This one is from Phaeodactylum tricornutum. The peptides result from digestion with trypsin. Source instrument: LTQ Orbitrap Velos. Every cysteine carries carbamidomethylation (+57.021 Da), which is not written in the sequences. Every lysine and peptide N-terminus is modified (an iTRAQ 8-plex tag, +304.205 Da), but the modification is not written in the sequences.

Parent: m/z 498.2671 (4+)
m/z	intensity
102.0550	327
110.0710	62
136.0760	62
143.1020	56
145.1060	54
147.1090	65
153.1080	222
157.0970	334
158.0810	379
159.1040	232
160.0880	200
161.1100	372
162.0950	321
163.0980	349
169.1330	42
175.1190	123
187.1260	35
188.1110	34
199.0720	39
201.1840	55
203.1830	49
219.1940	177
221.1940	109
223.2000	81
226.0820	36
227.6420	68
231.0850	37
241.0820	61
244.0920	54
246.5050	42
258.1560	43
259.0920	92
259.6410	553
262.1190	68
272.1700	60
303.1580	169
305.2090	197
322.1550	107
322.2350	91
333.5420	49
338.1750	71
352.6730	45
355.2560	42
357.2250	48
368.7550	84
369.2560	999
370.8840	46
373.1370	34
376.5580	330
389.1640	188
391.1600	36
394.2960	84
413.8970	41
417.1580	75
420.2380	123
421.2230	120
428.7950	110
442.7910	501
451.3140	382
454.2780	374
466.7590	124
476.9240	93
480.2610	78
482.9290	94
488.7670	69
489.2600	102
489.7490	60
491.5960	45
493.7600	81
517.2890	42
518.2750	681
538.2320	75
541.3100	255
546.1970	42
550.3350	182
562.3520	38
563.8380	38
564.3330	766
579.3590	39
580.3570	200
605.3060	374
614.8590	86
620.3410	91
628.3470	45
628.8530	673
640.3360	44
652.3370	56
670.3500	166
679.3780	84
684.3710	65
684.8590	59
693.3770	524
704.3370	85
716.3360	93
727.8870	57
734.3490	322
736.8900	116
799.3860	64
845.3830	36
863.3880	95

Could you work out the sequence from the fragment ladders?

At charge 4+, a precursor m/z of 498.2671 gives a neutral mass of 1989.039 Da.

Reading from the C-terminal end, the y series starts at water plus a proton (19.018):
y1 175.1190: +156.1012 = R
y2 322.1550: +147.0360 = M(+15.99)
y3 421.2230: +99.0680 = V
y4 518.2750: +97.0520 = P
y5 605.3060: +87.0310 = S
y6 734.3490: +129.0430 = E
y7 863.3880: +129.0390 = E
Remainder from the last y ion to MH+: 1126.66 = unidentified residues

From these steps alone: [1126.66]EESPVM[+15.9949]R.

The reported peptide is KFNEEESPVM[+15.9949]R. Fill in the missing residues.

1126.66: [+304.2054]-K[+304.2054]FNE, 1126.660 by calculation
Its calculated mass is 1989.045 Da, and the precursor gives 1989.039.

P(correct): 99%
Marked peaks: {"imm(E)": 102.0550, "y1": 175.1190, "internal NE-H2O": 226.0820, "y4-CH4SO++": 227.6420, "internal EE-H2O": 241.0820, "internal NE": 244.0920, "y2-CH4SO": 258.1560, "internal EE": 259.0920, "y4++": 259.6410, "internal FN": 262.1190, "y5++": 303.1580, "y2": 322.1550, "y3-CH4SO": 357.2250, "b1++": 369.2560, "internal NEE": 373.1370, "internal FNE": 391.1600, "y3": 421.2230, "b2++": 442.7910, "y4-CH4SO": 454.2780, "precursor-H2O++++": 493.7600, "y4": 518.2750, "y5-CH4SO": 541.3100, "b4++": 564.3330, "y5": 605.3060, "b5-NH3++": 620.3410, "b5++": 628.8530, "y6-CH4SO": 670.3500, "b6-H2O++": 684.3710, "b6-NH3++": 684.8590, "b6++": 693.3770, "y6-H2O": 716.3360, "b7-H2O++": 727.8870, "y6": 734.3490, "b7++": 736.8900, "y7-H2O": 845.3830, "y7": 863.3880}